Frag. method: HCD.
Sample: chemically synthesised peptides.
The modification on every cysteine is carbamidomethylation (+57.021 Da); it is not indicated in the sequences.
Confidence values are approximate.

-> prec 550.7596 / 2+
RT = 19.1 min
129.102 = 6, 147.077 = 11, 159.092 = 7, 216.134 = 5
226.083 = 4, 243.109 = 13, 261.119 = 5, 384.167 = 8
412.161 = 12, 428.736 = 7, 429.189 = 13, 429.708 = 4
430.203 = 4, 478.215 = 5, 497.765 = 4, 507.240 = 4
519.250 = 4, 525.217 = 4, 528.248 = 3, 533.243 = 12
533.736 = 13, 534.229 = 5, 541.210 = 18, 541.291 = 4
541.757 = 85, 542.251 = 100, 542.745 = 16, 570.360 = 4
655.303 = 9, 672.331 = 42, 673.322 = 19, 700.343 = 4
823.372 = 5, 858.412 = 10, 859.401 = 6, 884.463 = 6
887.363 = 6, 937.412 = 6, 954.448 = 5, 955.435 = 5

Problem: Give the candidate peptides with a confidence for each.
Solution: {"QNWPKGENQ": "98%"}

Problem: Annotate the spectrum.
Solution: 147.077 [y1] | 261.119 [y2] | 672.331 [y6] | 858.412 [y7] | 429.708 [y7(2+)] | 243.109 [b2] | 429.189 [b3] | 954.448 [b8] | 655.303 [y6-NH3] | 955.435 [y8-NH3] | 478.215 [y8-NH3(2+)] | 226.083 [b2-NH3] | 412.161 [b3-NH3] | 823.372 [b7-NH3] | 937.412 [b8-NH3] | 541.757 [prec-H2O(2+)] | 542.251 [prec-NH3(2+)] | 159.092 [imm W]

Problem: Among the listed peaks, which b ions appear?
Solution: b2, b3 and b8.

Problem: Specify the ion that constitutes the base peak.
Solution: mz=542.251; ion=prec-NH3(2+); description=the whole peptide after loss of ammonia

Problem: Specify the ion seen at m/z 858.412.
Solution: m/z 858.412 is identified as y7, representing the last 7 residues (WPKGENQ), charge 1+.